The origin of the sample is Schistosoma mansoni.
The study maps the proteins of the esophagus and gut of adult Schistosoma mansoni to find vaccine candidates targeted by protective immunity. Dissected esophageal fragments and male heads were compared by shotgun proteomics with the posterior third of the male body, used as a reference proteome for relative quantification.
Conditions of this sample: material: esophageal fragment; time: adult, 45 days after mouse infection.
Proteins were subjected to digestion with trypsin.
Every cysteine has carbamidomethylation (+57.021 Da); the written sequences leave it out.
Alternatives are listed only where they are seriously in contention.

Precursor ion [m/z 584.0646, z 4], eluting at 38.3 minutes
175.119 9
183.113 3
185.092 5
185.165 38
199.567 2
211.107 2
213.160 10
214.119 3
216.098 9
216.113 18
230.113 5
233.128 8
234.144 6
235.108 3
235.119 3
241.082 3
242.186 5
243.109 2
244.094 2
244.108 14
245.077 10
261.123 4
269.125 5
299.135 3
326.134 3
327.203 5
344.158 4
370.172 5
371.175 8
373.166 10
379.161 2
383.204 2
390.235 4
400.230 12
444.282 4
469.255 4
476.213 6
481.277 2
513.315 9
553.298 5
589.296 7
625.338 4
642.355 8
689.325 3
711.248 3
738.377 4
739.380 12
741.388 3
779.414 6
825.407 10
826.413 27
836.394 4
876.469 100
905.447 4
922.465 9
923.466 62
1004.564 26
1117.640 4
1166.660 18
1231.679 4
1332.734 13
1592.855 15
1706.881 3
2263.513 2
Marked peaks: 175.119 is y1 +R | 400.230 is y3 +PQ | 513.315 is y4 +L | 642.355 is y5 +E | 779.414 is y6 +H | 876.469 is y7 +P | 1004.564 is y8 +K | 1117.640 is y9 +I | 1231.679 is y10 +N | 1332.734 is y11 +T | 1592.855 is y13 +PY | 1706.881 is y14 +N | 213.160 is b2 +LV | 327.203 is b3 +N | 741.388 is b7 | 383.204 is y3-NH3 | 481.277 is b5-H2O | 185.165 is a2 | 214.119 is internal VN | 216.098 is internal TN | 230.113 is internal TQ | 233.128 is internal PY-CO | 235.119 is internal PH | 242.186 is internal IK | 243.109 is internal QN | 261.123 is internal PY | 344.158 is internal TQN | 379.161 is internal YTN | 476.213 is internal NPYT | 589.296 is internal PYTNI
Assignment: LVNATQNPYTNIKPHELPQR
Confidence: almost certain, 99%
Calculated mass: 2332.2288 Da | Precursor error: +0.2 ppm | Bond coverage: 14 of 19 | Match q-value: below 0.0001 | Protein match: Putative alpha-actinin (G4VBW4) | Protein positions: 583-602 | Species: Schistosoma mansoni | Precursor neutral mass: 2332.229 Da
Likely co-fragmented peptide: GWPSNAYGVSK [z=2] - 234.144 is y2 | 244.108 is b2 | 390.235 is y4 | 553.298 is y5 | 738.377 is y7 | 825.407 is y8 | 922.465 is y9